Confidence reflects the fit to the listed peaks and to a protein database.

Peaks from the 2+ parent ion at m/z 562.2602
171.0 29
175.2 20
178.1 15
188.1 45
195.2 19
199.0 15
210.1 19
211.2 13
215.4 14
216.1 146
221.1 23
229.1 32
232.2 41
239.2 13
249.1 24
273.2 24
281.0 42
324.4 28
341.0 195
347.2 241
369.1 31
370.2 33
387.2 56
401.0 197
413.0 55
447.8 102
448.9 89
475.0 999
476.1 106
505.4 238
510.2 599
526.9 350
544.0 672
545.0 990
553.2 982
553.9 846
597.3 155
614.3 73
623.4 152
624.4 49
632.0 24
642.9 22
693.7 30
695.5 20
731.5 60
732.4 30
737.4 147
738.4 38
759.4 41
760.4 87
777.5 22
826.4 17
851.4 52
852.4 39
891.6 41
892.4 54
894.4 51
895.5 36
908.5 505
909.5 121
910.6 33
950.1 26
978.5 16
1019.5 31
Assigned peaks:
* 175.2 = y1+
* 188.1 = a2+
* 216.1 = b2+
* 273.2 = b3+
* 347.2 = y2+
* 370.2 = b4-NH3+
* 387.2 = b4+
* 505.4 = y8++
* 510.2 = y3+
* 553.2 = p-H2O++
* 597.3 = b6-NH3+
* 614.3 = b6+
* 623.4 = y4+
* 624.4 = y4+ isotope
* 737.4 = y5+
* 738.4 = y5+ isotope
* 759.4 = b7-H2O+
* 760.4 = b7-NH3+
* 777.5 = b7+
* 851.4 = y6+
* 908.5 = y7+
* 909.5 = y7+ isotope
Peptide call: NTGNNLYD(cam)R (prob. 50%)

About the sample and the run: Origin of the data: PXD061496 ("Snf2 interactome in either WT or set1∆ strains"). The sample under study is from Saccharomyces cerevisiae. The study asks whether the histone H3K4 methyltransferase complex SET1C/COMPASS interacts with and methylates the SWI/SNF remodeler subunit Snf2 in vivo. GFP-tagged Snf2 was affinity-purified with GFP nanobodies from wild-type and set1 deletion yeast strains (three biological replicates each, plus untagged controls), and co-purifying proteins and modifications were identified by LC-MS/MS. Digestion protease: trypsin. Note that the instrument was Orbitrap Fusion. The fragment scans are low resolution (about ±0.5 m/z).